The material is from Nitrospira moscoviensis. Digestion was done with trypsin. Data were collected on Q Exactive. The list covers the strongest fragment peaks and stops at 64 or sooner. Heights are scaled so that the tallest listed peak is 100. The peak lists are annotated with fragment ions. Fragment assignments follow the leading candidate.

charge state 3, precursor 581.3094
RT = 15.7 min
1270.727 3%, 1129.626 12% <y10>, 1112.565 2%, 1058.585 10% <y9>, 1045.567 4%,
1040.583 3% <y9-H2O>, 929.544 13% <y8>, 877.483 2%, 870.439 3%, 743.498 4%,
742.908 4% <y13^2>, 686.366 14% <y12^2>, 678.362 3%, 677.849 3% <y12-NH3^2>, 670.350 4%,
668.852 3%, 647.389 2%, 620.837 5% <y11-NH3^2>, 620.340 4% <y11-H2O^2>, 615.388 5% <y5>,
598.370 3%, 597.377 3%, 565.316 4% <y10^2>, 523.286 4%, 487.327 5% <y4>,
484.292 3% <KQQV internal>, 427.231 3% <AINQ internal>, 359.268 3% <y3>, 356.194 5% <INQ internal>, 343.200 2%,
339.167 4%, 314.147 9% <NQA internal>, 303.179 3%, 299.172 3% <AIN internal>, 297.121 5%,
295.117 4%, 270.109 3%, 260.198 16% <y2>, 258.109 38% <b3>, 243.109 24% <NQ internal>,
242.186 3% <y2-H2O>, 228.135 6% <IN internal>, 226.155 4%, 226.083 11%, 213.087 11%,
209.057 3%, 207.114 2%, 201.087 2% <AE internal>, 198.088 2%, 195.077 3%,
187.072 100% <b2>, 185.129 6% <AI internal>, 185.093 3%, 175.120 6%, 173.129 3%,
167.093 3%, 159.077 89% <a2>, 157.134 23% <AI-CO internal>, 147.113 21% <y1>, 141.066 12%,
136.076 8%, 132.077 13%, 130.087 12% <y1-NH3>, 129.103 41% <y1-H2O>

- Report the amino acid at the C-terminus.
  It is lysine (K).

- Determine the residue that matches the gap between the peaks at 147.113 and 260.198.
  Gap: 113.085 | Match: leucine or isoleucine (L/I) | Residue mass: 113.084

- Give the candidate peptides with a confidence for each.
  1. DAAINQAEGEKQQVIK	secure

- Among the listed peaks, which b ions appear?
  b2 and b3.